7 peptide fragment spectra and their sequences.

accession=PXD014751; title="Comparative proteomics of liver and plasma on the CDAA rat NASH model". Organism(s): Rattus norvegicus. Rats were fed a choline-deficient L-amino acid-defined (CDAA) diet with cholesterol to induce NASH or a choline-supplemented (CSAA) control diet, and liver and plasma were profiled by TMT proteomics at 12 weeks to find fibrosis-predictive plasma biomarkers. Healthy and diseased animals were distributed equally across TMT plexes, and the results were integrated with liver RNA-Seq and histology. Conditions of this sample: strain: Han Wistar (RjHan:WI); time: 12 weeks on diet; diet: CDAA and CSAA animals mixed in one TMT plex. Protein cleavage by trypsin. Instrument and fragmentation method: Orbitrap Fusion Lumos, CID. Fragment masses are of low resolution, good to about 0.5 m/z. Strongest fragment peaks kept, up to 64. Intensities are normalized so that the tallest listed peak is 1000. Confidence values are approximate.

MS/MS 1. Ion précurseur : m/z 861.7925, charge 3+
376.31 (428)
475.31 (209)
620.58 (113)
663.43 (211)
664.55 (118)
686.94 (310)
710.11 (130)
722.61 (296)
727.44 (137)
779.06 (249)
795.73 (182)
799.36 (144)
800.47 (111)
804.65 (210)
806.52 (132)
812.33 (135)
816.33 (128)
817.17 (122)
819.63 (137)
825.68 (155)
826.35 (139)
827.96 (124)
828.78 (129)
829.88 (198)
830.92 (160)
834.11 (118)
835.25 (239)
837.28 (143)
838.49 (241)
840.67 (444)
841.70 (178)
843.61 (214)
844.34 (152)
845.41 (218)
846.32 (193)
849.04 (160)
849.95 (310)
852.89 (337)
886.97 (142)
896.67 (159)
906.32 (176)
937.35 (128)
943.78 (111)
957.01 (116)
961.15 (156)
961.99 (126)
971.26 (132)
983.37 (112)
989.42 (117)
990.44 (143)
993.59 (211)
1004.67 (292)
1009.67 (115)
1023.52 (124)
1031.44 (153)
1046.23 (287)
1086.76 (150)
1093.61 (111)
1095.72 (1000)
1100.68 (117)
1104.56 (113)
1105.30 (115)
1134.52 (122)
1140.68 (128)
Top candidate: (tmt)-EVAVVLMDTQGAFDSQSTVK(tmt) (0.90)
Modifications: a TMT 6/10/11-plex tag on the N-terminus and a TMT 6/10/11-plex tag on K20 | Intensity explained: 34% | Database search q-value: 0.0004 | Residues whose order the peaks leave open: E1-V5, M7-G11, D14-Q16
Explained peaks:
376.31 (428) (y1)
475.31 (209) (y2)
620.58 (113) (?)
663.43 (211) (y4)
664.55 (118) (y4 M+1)
686.94 (310) (b11^2+)
710.11 (130) (?)
722.61 (296) (b12^2+)
727.44 (137) (b5)
779.06 (249) (?)
795.73 (182) (?)
799.36 (144) (?)
800.47 (111) (?)
804.65 (210) (?)
806.52 (132) (?)
812.33 (135) (?)
816.33 (128) (?)
817.17 (122) (?)
819.63 (137) (?)
825.68 (155) (?)
826.35 (139) (?)
827.96 (124) (?)
828.78 (129) (?)
829.88 (198) (?)
830.92 (160) (?)
834.11 (118) (?)
835.25 (239) (?)
837.28 (143) (?)
838.49 (241) (?)
840.67 (444) (b6)
841.70 (178) (b6 M+1)
843.61 (214) (?)
844.34 (152) (?)
845.41 (218) (?)
846.32 (193) (?)
849.04 (160) (?)
849.95 (310) (?)
852.89 (337) (?)
886.97 (142) (?)
896.67 (159) (?)
906.32 (176) (?)
937.35 (128) (?)
943.78 (111) (?)
957.01 (116) (?)
961.15 (156) (b16^2+)
961.99 (126) (?)
971.26 (132) (?)
983.37 (112) (?)
989.42 (117) (?)
990.44 (143) (?)
993.59 (211) (y7)
1004.67 (292) (b17^2+)
1009.67 (115) (?)
1023.52 (124) (?)
1031.44 (153) (?)
1046.23 (287) (?)
1086.76 (150) (?)
1093.61 (111) (?)
1095.72 (1000) (b19-H2O^2+)
1100.68 (117) (?)
1104.56 (113) (?)
1105.30 (115) (?)
1134.52 (122) (?)
1140.68 (128) (y8)

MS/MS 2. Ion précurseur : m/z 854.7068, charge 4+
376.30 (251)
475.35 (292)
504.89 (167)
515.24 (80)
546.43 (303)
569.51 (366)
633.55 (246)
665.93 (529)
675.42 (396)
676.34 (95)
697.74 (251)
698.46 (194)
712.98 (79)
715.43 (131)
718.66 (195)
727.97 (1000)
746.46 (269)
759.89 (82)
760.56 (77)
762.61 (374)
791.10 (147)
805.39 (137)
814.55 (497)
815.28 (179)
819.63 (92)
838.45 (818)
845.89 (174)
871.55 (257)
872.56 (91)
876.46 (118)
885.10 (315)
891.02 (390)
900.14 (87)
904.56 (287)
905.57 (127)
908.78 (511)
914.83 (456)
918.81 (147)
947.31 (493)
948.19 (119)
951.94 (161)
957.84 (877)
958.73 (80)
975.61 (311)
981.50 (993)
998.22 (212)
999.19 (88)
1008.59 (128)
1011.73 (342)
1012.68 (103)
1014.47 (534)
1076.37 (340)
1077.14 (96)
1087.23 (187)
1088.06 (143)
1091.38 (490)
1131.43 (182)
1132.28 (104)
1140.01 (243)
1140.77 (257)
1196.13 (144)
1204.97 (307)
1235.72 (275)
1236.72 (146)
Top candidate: (tmt)-GVEVTVGHEQEEGGK(tmt)WPYAGTAEAVK(tmt) (0.99)
Modifications: a TMT 6/10/11-plex tag on the N-terminus, a TMT 6/10/11-plex tag on K15 and a TMT 6/10/11-plex tag on K26 | Intensity explained: 77% | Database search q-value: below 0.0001 | Residues whose order the peaks leave open: G1-E3, V4-T5, P17-Y18, G20-T21
Explained peaks:
376.30 (251) (y1)
475.35 (292) (y2)
504.89 (167) (b8^2+)
515.24 (80) (b3)
546.43 (303) (y3)
569.51 (366) (b9^2+)
633.55 (246) (b10^2+)
665.93 (529) (b15^3+)
675.42 (396) (y4)
676.34 (95) (y4 M+1)
697.74 (251) (?)
698.46 (194) (?)
712.98 (79) (?)
715.43 (131) (b5)
718.66 (195) (?)
727.97 (1000) (b16^3+)
746.46 (269) (y5)
759.89 (82) (?)
760.56 (77) (y17^3+)
762.61 (374) (b12^2+)
791.10 (147) (b13^2+)
805.39 (137) (?)
814.55 (497) (b6)
815.28 (179) (?)
819.63 (92) (b14^2+)
838.45 (818) (b19^3+)
845.89 (174) (?)
871.55 (257) (b7)
872.56 (91) (b7 M+1)
876.46 (118) (?)
885.10 (315) (?)
891.02 (390) (b21^3+)
900.14 (87) (?)
904.56 (287) (y7)
905.57 (127) (y7 M+1)
908.78 (511) (?)
914.83 (456) (b22^3+)
918.81 (147) (y13^2+)
947.31 (493) (y14^2+)
948.19 (119) (?)
951.94 (161) (?)
957.84 (877) (b23^3+)
958.73 (80) (?)
975.61 (311) (y8)
981.50 (993) (b24^3+)
998.22 (212) (b15^2+)
999.19 (88) (?)
1008.59 (128) (b8)
1011.73 (342) (y15^2+)
1012.68 (103) (?)
1014.47 (534) (b25^3+)
1076.37 (340) (y16^2+)
1077.14 (96) (?)
1087.23 (187) (?)
1088.06 (143) (?)
1091.38 (490) (b16^2+)
1131.43 (182) (?)
1132.28 (104) (?)
1140.01 (243) (y17^2+ or b17^2+)
1140.77 (257) (?)
1196.13 (144) (?)
1204.97 (307) (y18^2+)
1235.72 (275) (y10)
1236.72 (146) (y10 M+1)

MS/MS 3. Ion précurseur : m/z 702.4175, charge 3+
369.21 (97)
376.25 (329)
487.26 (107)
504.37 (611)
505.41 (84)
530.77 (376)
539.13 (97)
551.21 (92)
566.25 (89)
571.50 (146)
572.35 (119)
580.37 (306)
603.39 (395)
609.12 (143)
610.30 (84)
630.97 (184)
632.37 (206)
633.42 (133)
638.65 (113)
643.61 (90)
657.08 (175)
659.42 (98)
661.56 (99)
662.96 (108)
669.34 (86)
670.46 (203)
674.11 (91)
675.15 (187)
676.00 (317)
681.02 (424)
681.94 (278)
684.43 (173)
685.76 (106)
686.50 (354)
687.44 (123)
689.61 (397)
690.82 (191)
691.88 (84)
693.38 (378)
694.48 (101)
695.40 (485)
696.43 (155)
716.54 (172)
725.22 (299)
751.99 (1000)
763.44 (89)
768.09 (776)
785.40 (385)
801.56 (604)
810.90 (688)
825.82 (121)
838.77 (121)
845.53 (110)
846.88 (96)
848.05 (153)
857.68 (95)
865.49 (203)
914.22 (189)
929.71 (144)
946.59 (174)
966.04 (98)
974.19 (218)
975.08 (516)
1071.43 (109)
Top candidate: (tmt)-SK(tmt)EQEVTELVQK(tmt) (0.99)
Modifications: a TMT 6/10/11-plex tag on the N-terminus, a TMT 6/10/11-plex tag on K2 and a TMT 6/10/11-plex tag on K12 | Intensity explained: 37% | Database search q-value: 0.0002 | Residues whose order the peaks leave open: S1-E5
Explained peaks:
369.21 (97) (?)
376.25 (329) (y1)
487.26 (107) (y2-NH3)
504.37 (611) (y2)
505.41 (84) (y2 M+1)
530.77 (376) (b5^2+)
539.13 (97) (?)
551.21 (92) (?)
566.25 (89) (?)
571.50 (146) (?)
572.35 (119) (?)
580.37 (306) (b6^2+)
603.39 (395) (y3)
609.12 (143) (?)
610.30 (84) (?)
630.97 (184) (b7^2+)
632.37 (206) (?)
633.42 (133) (?)
638.65 (113) (?)
643.61 (90) (?)
657.08 (175) (?)
659.42 (98) (?)
661.56 (99) (?)
662.96 (108) (?)
669.34 (86) (?)
670.46 (203) (?)
674.11 (91) (?)
675.15 (187) (?)
676.00 (317) (?)
681.02 (424) (?)
681.94 (278) (?)
684.43 (173) (?)
685.76 (106) (?)
686.50 (354) (b8-H2O^2+)
687.44 (123) (?)
689.61 (397) (?)
690.82 (191) (?)
691.88 (84) (?)
693.38 (378) (?)
694.48 (101) (?)
695.40 (485) (b8^2+)
696.43 (155) (?)
716.54 (172) (y4 or y10^2+)
725.22 (299) (?)
751.99 (1000) (b9^2+)
763.44 (89) (?)
768.09 (776) (?)
785.40 (385) (?)
801.56 (604) (b10^2+)
810.90 (688) (?)
825.82 (121) (?)
838.77 (121) (?)
845.53 (110) (y5)
846.88 (96) (?)
848.05 (153) (?)
857.68 (95) (?)
865.49 (203) (b11^2+)
914.22 (189) (?)
929.71 (144) (?)
946.59 (174) (y6)
966.04 (98) (?)
974.19 (218) (?)
975.08 (516) (?)
1071.43 (109) (?)

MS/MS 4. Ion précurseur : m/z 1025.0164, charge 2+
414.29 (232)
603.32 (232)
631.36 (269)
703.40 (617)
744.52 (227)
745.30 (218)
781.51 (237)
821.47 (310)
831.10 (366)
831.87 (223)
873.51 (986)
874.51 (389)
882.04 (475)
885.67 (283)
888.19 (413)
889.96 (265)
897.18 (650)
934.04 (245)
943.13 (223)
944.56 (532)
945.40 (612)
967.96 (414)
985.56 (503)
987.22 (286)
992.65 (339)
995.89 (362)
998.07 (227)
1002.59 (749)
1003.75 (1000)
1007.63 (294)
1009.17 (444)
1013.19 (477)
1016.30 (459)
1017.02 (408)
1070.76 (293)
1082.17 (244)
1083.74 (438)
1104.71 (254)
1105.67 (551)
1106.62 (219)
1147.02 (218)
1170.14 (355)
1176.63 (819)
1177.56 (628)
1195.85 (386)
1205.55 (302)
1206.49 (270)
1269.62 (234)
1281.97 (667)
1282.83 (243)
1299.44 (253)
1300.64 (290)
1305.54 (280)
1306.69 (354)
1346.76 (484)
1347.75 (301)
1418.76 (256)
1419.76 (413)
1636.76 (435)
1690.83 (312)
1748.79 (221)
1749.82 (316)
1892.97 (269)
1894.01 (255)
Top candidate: (tmt)-ALGC(cam)LEASWETIEQGR (0.90)
Modifications: a TMT 6/10/11-plex tag on the N-terminus and carbamidomethylation on C4 | Intensity explained: 31% | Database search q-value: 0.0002 | Residues whose order the peaks leave open: G3-C4, S8-E10, T11-R16
Explained peaks:
414.29 (232) (b2)
603.32 (232) (a4)
631.36 (269) (b4)
703.40 (617) (y6)
744.52 (227) (b5)
745.30 (218) (?)
781.51 (237) (?)
821.47 (310) (?)
831.10 (366) (?)
831.87 (223) (?)
873.51 (986) (b6)
874.51 (389) (b6 M+1)
882.04 (475) (?)
885.67 (283) (?)
888.19 (413) (?)
889.96 (265) (?)
897.18 (650) (?)
934.04 (245) (?)
943.13 (223) (?)
944.56 (532) (b7)
945.40 (612) (?)
967.96 (414) (?)
985.56 (503) (?)
987.22 (286) (?)
992.65 (339) (?)
995.89 (362) (?)
998.07 (227) (?)
1002.59 (749) (?)
1003.75 (1000) (?)
1007.63 (294) (?)
1009.17 (444) (?)
1013.19 (477) (?)
1016.30 (459) (parent-H2O^2+)
1017.02 (408) (?)
1070.76 (293) (?)
1082.17 (244) (?)
1083.74 (438) (?)
1104.71 (254) (?)
1105.67 (551) (y9)
1106.62 (219) (y9 M+1)
1147.02 (218) (?)
1170.14 (355) (?)
1176.63 (819) (y10)
1177.56 (628) (y10 M+1)
1195.85 (386) (?)
1205.55 (302) (?)
1206.49 (270) (?)
1269.62 (234) (?)
1281.97 (667) (?)
1282.83 (243) (?)
1299.44 (253) (?)
1300.64 (290) (?)
1305.54 (280) (y11)
1306.69 (354) (?)
1346.76 (484) (b10)
1347.75 (301) (b10 M+1)
1418.76 (256) (y12)
1419.76 (413) (?)
1636.76 (435) (?)
1690.83 (312) (?)
1748.79 (221) (y15)
1749.82 (316) (?)
1892.97 (269) (?)
1894.01 (255) (?)

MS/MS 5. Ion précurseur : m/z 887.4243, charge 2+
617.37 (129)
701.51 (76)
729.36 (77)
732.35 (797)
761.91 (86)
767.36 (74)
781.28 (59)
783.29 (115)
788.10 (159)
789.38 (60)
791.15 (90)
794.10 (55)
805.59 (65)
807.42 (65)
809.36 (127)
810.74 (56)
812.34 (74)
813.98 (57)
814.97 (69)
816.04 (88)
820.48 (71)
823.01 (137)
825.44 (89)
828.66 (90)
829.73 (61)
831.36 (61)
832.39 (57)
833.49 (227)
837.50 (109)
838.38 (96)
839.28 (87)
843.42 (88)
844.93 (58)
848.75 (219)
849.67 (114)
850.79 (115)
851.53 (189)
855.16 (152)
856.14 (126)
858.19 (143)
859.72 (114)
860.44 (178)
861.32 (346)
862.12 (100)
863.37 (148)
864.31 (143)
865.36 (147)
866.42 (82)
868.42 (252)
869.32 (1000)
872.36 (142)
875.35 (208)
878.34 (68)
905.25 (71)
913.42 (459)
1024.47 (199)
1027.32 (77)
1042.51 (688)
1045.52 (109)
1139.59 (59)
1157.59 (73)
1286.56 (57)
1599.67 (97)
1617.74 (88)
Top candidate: (tmt)-GGGSEDEPSPGGLTER (0.90)
Modifications: a TMT 6/10/11-plex tag on the N-terminus | Intensity explained: 35% | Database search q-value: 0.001 | Residues whose order the peaks leave open: G1-S4, P8-S9, P10-E15
Explained peaks:
617.37 (129) (b5)
701.51 (76) (?)
729.36 (77) (y7)
732.35 (797) (b6)
761.91 (86) (?)
767.36 (74) (?)
781.28 (59) (?)
783.29 (115) (?)
788.10 (159) (?)
789.38 (60) (?)
791.15 (90) (?)
794.10 (55) (?)
805.59 (65) (?)
807.42 (65) (?)
809.36 (127) (?)
810.74 (56) (?)
812.34 (74) (?)
813.98 (57) (?)
814.97 (69) (?)
816.04 (88) (?)
820.48 (71) (?)
823.01 (137) (?)
825.44 (89) (?)
828.66 (90) (?)
829.73 (61) (?)
831.36 (61) (?)
832.39 (57) (?)
833.49 (227) (?)
837.50 (109) (?)
838.38 (96) (?)
839.28 (87) (?)
843.42 (88) (b7-H2O)
844.93 (58) (?)
848.75 (219) (?)
849.67 (114) (?)
850.79 (115) (?)
851.53 (189) (?)
855.16 (152) (?)
856.14 (126) (?)
858.19 (143) (?)
859.72 (114) (?)
860.44 (178) (?)
861.32 (346) (b7)
862.12 (100) (?)
863.37 (148) (?)
864.31 (143) (?)
865.36 (147) (?)
866.42 (82) (?)
868.42 (252) (?)
869.32 (1000) (?)
872.36 (142) (?)
875.35 (208) (?)
878.34 (68) (parent-H2O^2+)
905.25 (71) (?)
913.42 (459) (y9)
1024.47 (199) (y10-H2O)
1027.32 (77) (b9-H2O)
1042.51 (688) (y10)
1045.52 (109) (b9)
1139.59 (59) (y11-H2O)
1157.59 (73) (y11)
1286.56 (57) (y12)
1599.67 (97) (b15)
1617.74 (88) (?)

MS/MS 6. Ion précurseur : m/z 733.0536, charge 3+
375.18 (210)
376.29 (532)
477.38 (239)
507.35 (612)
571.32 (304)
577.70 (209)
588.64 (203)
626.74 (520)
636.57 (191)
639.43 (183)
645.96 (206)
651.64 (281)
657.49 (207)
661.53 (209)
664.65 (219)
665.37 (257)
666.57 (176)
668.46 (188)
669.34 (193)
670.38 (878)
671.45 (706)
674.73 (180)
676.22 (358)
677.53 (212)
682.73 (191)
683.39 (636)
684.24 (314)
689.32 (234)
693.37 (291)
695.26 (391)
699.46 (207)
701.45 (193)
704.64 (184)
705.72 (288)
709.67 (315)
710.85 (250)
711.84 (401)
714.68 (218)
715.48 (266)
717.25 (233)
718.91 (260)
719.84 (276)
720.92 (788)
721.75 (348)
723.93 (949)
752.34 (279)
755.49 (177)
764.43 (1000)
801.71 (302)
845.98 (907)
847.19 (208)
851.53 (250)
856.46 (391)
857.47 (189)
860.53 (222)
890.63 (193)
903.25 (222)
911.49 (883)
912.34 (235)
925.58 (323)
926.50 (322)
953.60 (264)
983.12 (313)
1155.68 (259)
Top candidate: (tmt)-NNLPTAISDWWYMK(tmt) (0.99)
Modifications: a TMT 6/10/11-plex tag on the N-terminus and a TMT 6/10/11-plex tag on K14 | Intensity explained: 32% | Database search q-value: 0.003 | Residues whose order the peaks leave open: N1-L3, T5-I7, S8-D9
Explained peaks:
375.18 (210) (?)
376.29 (532) (y1)
477.38 (239) (b7^2+)
507.35 (612) (y2)
571.32 (304) (b3)
577.70 (209) (?)
588.64 (203) (?)
626.74 (520) (?)
636.57 (191) (?)
639.43 (183) (?)
645.96 (206) (?)
651.64 (281) (?)
657.49 (207) (?)
661.53 (209) (?)
664.65 (219) (?)
665.37 (257) (?)
666.57 (176) (?)
668.46 (188) (b4)
669.34 (193) (?)
670.38 (878) (y3)
671.45 (706) (?)
674.73 (180) (?)
676.22 (358) (?)
677.53 (212) (?)
682.73 (191) (?)
683.39 (636) (?)
684.24 (314) (?)
689.32 (234) (?)
693.37 (291) (?)
695.26 (391) (?)
699.46 (207) (?)
701.45 (193) (?)
704.64 (184) (?)
705.72 (288) (?)
709.67 (315) (?)
710.85 (250) (?)
711.84 (401) (?)
714.68 (218) (?)
715.48 (266) (?)
717.25 (233) (?)
718.91 (260) (?)
719.84 (276) (?)
720.92 (788) (?)
721.75 (348) (?)
723.93 (949) (?)
752.34 (279) (?)
755.49 (177) (b11-H2O^2+)
764.43 (1000) (b11^2+)
801.71 (302) (?)
845.98 (907) (b12^2+)
847.19 (208) (?)
851.53 (250) (?)
856.46 (391) (y4)
857.47 (189) (y4 M+1)
860.53 (222) (?)
890.63 (193) (?)
903.25 (222) (?)
911.49 (883) (b13^2+)
912.34 (235) (?)
925.58 (323) (?)
926.50 (322) (?)
953.60 (264) (b7)
983.12 (313) (?)
1155.68 (259) (b9)

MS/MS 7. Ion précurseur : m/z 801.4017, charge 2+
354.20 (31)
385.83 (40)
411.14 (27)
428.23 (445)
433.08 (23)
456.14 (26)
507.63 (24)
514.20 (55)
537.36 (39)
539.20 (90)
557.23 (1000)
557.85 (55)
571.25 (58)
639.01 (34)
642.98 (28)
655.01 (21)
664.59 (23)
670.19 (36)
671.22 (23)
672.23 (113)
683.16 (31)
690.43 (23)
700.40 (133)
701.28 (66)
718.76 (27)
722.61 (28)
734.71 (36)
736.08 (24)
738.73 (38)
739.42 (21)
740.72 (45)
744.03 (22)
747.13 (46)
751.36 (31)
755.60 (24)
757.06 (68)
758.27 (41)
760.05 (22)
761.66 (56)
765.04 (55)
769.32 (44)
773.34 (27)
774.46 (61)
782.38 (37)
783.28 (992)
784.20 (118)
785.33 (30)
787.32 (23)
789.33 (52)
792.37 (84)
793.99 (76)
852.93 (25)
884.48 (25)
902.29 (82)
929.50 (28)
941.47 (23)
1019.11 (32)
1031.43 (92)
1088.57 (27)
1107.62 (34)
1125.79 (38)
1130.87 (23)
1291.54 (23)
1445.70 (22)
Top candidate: (tmt)-LLDSEDGENPQR (0.98)
Modifications: a TMT 6/10/11-plex tag on the N-terminus | Intensity explained: 24% | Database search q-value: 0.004 | Residues whose order the peaks leave open: L1-L2, S4-E5, G7-E8, N9-R12
Explained peaks:
354.20 (31) (?)
385.83 (40) (?)
411.14 (27) (?)
428.23 (445) (a2)
433.08 (23) (?)
456.14 (26) (b2)
507.63 (24) (?)
514.20 (55) (y4)
537.36 (39) (?)
539.20 (90) (?)
557.23 (1000) (?)
557.85 (55) (?)
571.25 (58) (b3)
639.01 (34) (?)
642.98 (28) (?)
655.01 (21) (?)
664.59 (23) (?)
670.19 (36) (?)
671.22 (23) (?)
672.23 (113) (?)
683.16 (31) (y6-NH3)
690.43 (23) (?)
700.40 (133) (y6)
701.28 (66) (y6 M+1)
718.76 (27) (?)
722.61 (28) (?)
734.71 (36) (?)
736.08 (24) (?)
738.73 (38) (?)
739.42 (21) (?)
740.72 (45) (?)
744.03 (22) (?)
747.13 (46) (?)
751.36 (31) (?)
755.60 (24) (?)
757.06 (68) (?)
758.27 (41) (?)
760.05 (22) (?)
761.66 (56) (?)
765.04 (55) (?)
769.32 (44) (b5-H2O)
773.34 (27) (?)
774.46 (61) (?)
782.38 (37) (?)
783.28 (992) (?)
784.20 (118) (?)
785.33 (30) (?)
787.32 (23) (b5)
789.33 (52) (?)
792.37 (84) (parent-H2O^2+)
793.99 (76) (?)
852.93 (25) (?)
884.48 (25) (b6-H2O)
902.29 (82) (b6)
929.50 (28) (?)
941.47 (23) (b7-H2O)
1019.11 (32) (?)
1031.43 (92) (y9)
1088.57 (27) (b8)
1107.62 (34) (?)
1125.79 (38) (?)
1130.87 (23) (?)
1291.54 (23) (?)
1445.70 (22) (?)